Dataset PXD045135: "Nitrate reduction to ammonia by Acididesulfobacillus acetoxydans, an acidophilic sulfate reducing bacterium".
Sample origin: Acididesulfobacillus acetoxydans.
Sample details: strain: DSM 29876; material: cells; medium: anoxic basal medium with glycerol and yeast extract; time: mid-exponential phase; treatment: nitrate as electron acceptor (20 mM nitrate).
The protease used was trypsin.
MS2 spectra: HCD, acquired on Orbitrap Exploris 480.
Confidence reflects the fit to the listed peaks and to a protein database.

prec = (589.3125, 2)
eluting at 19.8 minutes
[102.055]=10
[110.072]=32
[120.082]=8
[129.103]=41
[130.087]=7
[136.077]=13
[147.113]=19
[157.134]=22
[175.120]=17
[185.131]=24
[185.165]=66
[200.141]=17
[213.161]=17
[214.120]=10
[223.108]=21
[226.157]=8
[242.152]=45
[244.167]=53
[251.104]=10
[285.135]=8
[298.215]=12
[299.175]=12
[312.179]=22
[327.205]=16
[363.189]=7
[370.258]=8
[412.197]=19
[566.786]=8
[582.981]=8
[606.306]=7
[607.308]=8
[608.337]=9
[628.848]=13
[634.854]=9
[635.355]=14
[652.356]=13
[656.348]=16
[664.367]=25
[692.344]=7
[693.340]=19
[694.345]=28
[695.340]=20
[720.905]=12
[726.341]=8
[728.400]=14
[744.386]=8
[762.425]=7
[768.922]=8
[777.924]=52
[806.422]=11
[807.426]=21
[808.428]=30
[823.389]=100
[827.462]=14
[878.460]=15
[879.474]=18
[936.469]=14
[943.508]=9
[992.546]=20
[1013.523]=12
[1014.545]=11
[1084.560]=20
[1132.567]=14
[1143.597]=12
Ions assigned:
y1	147.113
y3	363.189
y6	726.341
y7	823.389
y7^2+	412.197
y8	936.469
b3	242.152
y1-18	129.103
y1-17	130.087
Imm-E	102.055
Imm-Y	136.077
Proposed sequence: AGILPAEYSEK (prob. 99%)
Mods: none | Formula: C53H84N12O18 | Calculated monoisotopic mass: 1176.6027 Da | Protein match: UPF0701 protein YloC (DEACI_0135, A0A8S0Y4B4) | Location: 177-187 | Residues the ladder does not order: A1-I3, A6-Y8, S9-E10
Likely also present: LVNIAIEAYKHRDPK, charge 3, m/z 589.67; its peaks: b2 213.161, y2 244.167, b3 327.205, y5 652.356, y7 943.508, y9 1143.597